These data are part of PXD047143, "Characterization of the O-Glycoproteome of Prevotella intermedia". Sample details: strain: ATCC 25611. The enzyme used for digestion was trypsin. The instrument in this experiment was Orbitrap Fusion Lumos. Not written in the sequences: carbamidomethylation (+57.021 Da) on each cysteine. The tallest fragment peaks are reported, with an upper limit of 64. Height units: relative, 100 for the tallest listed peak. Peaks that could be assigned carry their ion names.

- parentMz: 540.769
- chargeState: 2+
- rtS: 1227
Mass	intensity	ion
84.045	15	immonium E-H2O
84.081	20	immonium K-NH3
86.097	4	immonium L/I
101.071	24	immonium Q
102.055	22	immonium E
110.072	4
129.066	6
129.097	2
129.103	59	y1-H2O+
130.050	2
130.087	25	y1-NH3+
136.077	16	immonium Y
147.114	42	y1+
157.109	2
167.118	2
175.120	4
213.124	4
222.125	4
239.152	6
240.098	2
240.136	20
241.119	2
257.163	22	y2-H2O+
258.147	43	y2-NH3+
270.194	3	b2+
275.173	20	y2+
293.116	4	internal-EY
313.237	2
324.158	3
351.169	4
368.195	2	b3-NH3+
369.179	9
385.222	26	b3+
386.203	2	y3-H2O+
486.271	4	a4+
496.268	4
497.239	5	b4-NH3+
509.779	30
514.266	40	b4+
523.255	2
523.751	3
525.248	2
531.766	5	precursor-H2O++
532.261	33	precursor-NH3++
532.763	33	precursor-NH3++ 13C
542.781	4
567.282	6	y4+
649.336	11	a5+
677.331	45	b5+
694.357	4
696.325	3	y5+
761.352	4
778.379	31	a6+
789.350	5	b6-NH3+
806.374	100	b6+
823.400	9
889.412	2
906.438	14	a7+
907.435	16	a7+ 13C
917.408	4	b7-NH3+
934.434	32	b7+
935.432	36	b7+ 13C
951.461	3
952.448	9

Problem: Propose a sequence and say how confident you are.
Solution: RLDEYEQK, high, 99%